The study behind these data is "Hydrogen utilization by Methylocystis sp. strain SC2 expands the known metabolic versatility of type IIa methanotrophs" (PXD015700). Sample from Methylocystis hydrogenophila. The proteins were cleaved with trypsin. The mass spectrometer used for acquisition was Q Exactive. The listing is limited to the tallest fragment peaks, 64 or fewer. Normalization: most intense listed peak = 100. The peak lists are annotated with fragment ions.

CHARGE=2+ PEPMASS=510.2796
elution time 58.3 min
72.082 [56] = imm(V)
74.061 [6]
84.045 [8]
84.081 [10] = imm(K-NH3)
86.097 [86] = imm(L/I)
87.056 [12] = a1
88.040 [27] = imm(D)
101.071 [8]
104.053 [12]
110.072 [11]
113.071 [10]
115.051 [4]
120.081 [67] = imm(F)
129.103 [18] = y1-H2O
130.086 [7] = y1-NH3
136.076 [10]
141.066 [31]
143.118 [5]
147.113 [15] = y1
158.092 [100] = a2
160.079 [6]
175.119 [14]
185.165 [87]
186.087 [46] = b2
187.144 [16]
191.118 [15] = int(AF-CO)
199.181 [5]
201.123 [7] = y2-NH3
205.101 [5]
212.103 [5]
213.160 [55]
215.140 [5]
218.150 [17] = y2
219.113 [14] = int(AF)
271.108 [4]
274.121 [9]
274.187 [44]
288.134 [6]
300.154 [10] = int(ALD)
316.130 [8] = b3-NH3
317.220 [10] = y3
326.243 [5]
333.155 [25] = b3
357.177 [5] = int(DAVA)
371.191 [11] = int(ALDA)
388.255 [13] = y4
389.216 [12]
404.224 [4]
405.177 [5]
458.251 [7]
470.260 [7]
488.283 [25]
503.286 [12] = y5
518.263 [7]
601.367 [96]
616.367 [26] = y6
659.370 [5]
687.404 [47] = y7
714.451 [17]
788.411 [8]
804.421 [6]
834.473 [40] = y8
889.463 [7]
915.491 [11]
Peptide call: NAFALDAVAK
Confidence: very high
Could also be: none in contention
Molecular formula: C46H74N12O14
Precursor error: -0.1 ppm
Explained intensity: 55%
Cleavages seen: 8 of 9
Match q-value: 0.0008
Protein: Anhydro-N-acetylmuramic acid kinase (anmK, A0ABX6EDS7)